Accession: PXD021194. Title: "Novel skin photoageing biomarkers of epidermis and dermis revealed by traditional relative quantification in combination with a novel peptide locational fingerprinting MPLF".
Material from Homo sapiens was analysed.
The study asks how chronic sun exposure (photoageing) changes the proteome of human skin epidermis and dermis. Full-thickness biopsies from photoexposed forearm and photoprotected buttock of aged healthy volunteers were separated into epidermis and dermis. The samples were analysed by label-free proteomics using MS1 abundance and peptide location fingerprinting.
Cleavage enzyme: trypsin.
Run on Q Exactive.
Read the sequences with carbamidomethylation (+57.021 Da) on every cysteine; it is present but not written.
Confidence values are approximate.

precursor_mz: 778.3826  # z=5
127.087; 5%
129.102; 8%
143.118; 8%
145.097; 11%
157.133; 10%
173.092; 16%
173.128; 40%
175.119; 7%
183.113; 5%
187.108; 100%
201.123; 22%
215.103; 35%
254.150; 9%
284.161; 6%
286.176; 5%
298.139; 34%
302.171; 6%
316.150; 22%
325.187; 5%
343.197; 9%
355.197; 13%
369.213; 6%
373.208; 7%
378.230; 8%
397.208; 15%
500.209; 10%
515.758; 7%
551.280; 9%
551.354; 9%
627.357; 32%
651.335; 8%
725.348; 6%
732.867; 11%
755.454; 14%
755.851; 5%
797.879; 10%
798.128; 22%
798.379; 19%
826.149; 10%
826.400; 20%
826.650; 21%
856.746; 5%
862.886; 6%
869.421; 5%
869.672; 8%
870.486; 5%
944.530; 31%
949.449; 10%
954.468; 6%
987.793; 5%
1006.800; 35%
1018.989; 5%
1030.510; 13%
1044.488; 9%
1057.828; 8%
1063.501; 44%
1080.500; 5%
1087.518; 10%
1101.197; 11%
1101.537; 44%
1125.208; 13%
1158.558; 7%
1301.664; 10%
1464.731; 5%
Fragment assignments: 175.119 -> y1; 627.357 -> y5; 755.454 -> y6; 378.230 -> y6^2+; 1030.510 -> y8; 515.758 -> y8^2+; 1101.537 -> y9; 551.280 -> y9^2+; 1301.664 -> y11; 651.335 -> y11^2+; 1464.731 -> y12; 732.867 -> y12^2+; 954.468 -> y16^2+; 1018.989 -> y17^2+; 1087.518 -> y18^2+; 725.348 -> y18^3+; 856.746 -> y21^3+; 949.449 -> y23^3+; 987.793 -> y24^3+; 1044.488 -> y26^3+; 1063.501 -> y27^3+; 1101.197 -> y28^3+; 1158.558 -> y30^3+; 215.103 -> b2; 316.150 -> b3; 870.486 -> b9; 1006.800 -> b27^3+; 298.139 -> b3-18; 397.208 -> b4-18; 187.108 -> a2; 145.097 -> TA-28 internal; 173.092 -> TA internal; 173.128 -> VT-28 internal; 183.113 -> VT-18 internal; 201.123 -> VT internal; 284.161 -> TVT-18 internal; 286.176 -> TAI internal; 302.171 -> TVT internal; 343.197 -> TAIG internal; 373.208 -> TVTA internal
Interpretation: DVTVTAIGIGDMFHEKHESENLYSIACDKPQQVR
Match probability: 0.99
Formula: C167H263N47O56S2
Theoretical neutral mass: 3886.8618 Da
Mass error: +3.8 ppm
Explained intensity: 71%
Cleavages seen: 21 of 33
From protein: Collagen alpha-2(VI) chain (COL6A2, P12110)
Location: 751-784
Precursor neutral mass: 3886.877 Da
Order taken from the database: D1-V2, T5-A6, M12-F13, H14-K16, S19-L22, S24-I25, P30-V33